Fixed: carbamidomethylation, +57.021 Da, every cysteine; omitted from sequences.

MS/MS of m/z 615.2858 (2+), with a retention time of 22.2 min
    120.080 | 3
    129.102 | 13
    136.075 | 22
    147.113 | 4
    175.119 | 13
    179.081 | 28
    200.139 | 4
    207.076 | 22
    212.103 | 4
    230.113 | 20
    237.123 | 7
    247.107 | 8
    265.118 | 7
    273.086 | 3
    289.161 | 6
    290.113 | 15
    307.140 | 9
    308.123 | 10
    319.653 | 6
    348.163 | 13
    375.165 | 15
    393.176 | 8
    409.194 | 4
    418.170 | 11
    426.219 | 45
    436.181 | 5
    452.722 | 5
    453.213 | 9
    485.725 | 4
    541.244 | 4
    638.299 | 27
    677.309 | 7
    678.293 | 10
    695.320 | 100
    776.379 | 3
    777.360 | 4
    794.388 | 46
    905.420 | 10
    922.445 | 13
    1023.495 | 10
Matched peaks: 175.119: y(1) +R, 289.161: y(2) +N, 426.219: y(3) +H, 541.244: y(4) +D, 638.299: y(5) +P, 319.653: y(5)++, 695.320: y(6) +G, 348.163: y(6)++, 794.388: y(7) +V, 922.445: y(8) +Q, 1023.495: y(9) +T, 207.076: b(1) +(+43.01)-Y, 308.123: b(2) +T, 436.181: b(3) +Q, 409.194: y(3)-NH3, 677.309: y(6)-H2O, 678.293: y(6)-NH3, 776.379: y(7)-H2O, 777.360: y(7)-NH3, 905.420: y(8)-NH3, 452.722: y(8)-H2O++, 453.213: y(8)-NH3++, 290.113: b(2)-H2O, 418.170: b(3)-H2O, 179.081: a(1), 212.103: internal-TQ-H2O, 230.113: internal-TQ, 136.075: Imm-Y
Call: (+43.01)-YTQVGPDHNR - 99%
Modifications: carbamylation on the N-terminus
Chemical formula: C51H76N18O18
Mass error: -1.2 ppm
Share of listed intensity explained: 85%
Cleavages seen: 9 of 9
Protein: ATP-dependent RNA helicase A (DHX9, Q08211)
Residues: 200-209
Observed mass: 1228.557 Da
Order taken from the database: none

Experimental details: Organism of origin: Homo sapiens. Sample conditions: clinical group: histologically normal; time: fetal; material: heart; extract: basic reversed-phase peptide fractionation; method: basic reversed-phase fractionation, LTQ Orbitrap Elite; fraction: 03. Enzyme: trypsin. The method of fragmentation was HCD.